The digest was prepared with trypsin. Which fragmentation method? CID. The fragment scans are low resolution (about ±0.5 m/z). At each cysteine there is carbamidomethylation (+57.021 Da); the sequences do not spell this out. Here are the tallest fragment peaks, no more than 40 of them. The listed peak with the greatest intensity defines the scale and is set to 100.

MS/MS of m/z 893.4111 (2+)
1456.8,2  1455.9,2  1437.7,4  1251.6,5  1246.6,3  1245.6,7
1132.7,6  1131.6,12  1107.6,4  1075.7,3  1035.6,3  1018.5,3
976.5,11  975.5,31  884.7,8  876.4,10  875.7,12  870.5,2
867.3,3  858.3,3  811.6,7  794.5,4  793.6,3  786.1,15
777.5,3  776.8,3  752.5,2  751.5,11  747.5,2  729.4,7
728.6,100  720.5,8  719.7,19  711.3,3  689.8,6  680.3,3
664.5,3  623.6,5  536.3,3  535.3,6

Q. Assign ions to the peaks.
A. 535.3 [y(4)]; 664.5 [y(5)]; 751.5 [y(6)]; 975.5 [y(8)]; 1131.6 [y(10)]; 1245.6 [y(11)]; 623.6 [y(11)(2+)]; 1455.9 [y(13)]; 728.6 [y(13)(2+)]; 786.1 [y(14)(2+)]; 811.6 [b(8)]; 1035.6 [b(10)]; 1251.6 [b(12)]; 1437.7 [b(13)]; 794.5 [b(8)-NH3]; 1018.5 [b(10)-NH3]; 719.7 [y(13)-H2O(2+) or b(13)(2+)]; 536.3 [y(4) isotope]; 752.5 [y(6) isotope]; 976.5 [y(8) isotope]; 1132.7 [y(10) isotope]; 1246.6 [y(11) isotope]; 1456.8 [y(13) isotope]

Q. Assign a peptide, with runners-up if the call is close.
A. SQDPINGVSHSEWSSR
Probability correct: 0.99

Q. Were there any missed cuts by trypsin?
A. Missed cleavages: none.

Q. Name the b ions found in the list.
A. b8, b10, b12 and b13.

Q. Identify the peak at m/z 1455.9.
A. Peak at m/z 1455.9, assigned y(13): the last 13 residues (PINGVSHSEWSSR), charge 1+.

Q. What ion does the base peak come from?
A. The peak at m/z 728.6 is y(13)(2+): the last 13 residues (PINGVSHSEWSSR), charge 2+.